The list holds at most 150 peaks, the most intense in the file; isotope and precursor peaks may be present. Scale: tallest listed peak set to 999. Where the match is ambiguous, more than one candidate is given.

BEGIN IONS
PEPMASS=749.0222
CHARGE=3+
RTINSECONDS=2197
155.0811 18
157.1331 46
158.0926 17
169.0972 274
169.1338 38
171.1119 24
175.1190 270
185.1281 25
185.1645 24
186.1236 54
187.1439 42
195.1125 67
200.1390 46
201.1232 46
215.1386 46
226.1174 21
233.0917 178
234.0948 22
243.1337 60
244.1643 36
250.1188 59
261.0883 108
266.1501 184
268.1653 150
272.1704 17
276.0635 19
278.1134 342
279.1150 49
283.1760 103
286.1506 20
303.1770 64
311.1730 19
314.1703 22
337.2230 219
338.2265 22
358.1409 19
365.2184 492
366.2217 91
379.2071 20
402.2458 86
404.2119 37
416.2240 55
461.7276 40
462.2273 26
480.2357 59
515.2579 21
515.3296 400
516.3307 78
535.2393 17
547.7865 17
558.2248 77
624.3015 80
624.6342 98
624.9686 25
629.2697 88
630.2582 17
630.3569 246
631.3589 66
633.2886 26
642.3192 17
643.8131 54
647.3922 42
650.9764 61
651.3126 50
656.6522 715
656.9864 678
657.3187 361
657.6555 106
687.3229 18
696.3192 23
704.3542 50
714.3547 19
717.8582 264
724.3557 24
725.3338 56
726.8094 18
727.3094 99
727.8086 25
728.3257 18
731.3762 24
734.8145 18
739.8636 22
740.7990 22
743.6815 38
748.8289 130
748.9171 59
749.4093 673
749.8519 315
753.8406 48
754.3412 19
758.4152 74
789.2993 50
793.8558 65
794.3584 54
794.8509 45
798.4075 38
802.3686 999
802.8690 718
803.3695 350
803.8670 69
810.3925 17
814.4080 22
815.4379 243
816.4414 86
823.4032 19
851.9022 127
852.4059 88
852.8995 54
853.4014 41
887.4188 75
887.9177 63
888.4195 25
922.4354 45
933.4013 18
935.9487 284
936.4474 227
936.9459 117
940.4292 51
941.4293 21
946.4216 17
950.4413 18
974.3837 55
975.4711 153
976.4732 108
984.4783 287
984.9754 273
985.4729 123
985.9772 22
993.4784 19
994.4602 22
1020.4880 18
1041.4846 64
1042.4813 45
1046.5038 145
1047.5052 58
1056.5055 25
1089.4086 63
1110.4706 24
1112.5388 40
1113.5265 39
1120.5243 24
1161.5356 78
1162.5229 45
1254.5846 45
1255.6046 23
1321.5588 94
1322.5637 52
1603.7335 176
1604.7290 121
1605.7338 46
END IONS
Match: YNPPAVPGKC[Carbamidomethyl]DAC[Carbamidomethyl]GQDLVQR [99%]
Precursor mass error: +1.4 ppm | Intensity explained: 72% | Measured neutral mass: 2244.045 Da | Residues whose order the peaks leave open: Y1-N2
Peaks accounted for: 802.3686 -> y14^2+ | 802.8690 -> y14^2+ 13C | 656.6522 -> y18^3+ | 656.9864 -> y18^3+ 13C | 365.2184 -> int. PPAV | 515.3296 -> y4 | 657.3187 -> y18^3+ 13C2 | 803.3695 -> y14^2+ 13C2 | 278.1134 -> b2 | 984.4783 -> y18^2+ | 935.9487 -> y17^2+ | 169.0972 -> int. PA | 984.9754 -> y18^2+ 13C | 175.1190 -> y1 | 630.3569 -> y5 | 815.4379 -> y7 | 936.4474 -> y17^2+ 13C | 266.1501 -> int. PPA | 1603.7335 -> y14 | 975.4711 -> y8 | 268.1653 -> int. PAV | 1046.5038 -> y9 | 851.9022 -> y15^2+ | 985.4729 -> y18^2+ 13C2 | 1604.7290 -> y14 13C | 936.9459 -> y17^2+ 13C2 | 261.0883 -> b2-17 | 976.4732 -> y8 13C | 657.6555 -> y18^3+ 13C3 | 283.1760 -> int. PGK | 624.6342 -> y17^3+ 13C | 1321.5588 -> y11 | 366.2217 -> int. PPAV 13C | 629.2697 -> int. PGKC[Carbamidomethyl]DA | 852.4059 -> y15^2+ 13C | 816.4414 -> y7 13C | 402.2458 -> y3 | 624.3015 -> y17^3+ | 516.3307 -> y4 13C | 1161.5356 -> y10 | 887.4188 -> y16^2+ | 758.4152 -> y6 | 803.8670 -> y14^2+ 13C3 | 195.1125 -> int. PP | 631.3589 -> y5 13C | 793.8558 -> y14-17^2+ | 303.1770 -> y2 | 887.9177 -> y16^2+ 13C | 250.1188 -> a2 | 1047.5052 -> y9 13C | 725.3338 -> y12^2+ | 794.3584 -> y14-17^2+ 13C | 186.1236 -> int. GK | 1322.5637 -> y11 13C | 279.1150 -> b2 13C | 753.8406 -> y13^2+ | 1605.7338 -> y14 13C2 | 798.4075 -> y7-17 | 624.9686 -> y17^3+ 13C2 | 888.4195 -> y16^2+ 13C2 | 171.1119 -> int. AV | 985.9772 -> y18^2+ 13C3 | 286.1506 -> y2-17 | 358.1409 -> b3-17 | 276.0635 -> int. C[Carbamidomethyl]D | 754.3412 -> y13^2+ 13C | 155.0811 -> int. PG | 642.3192 -> b6 | 158.0926 -> y1-17

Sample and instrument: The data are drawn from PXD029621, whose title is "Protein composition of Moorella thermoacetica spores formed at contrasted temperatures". The sample originates from Moorella thermoacetica ATCC 39073. Recorded for this sample: strain: ATCC 39073; material: spores; treatment: sporulation at 55 °C; medium: meat liver agar; extract: total spore protein extract. The digest was prepared with trypsin. Setup: Exactive Plus, HCD.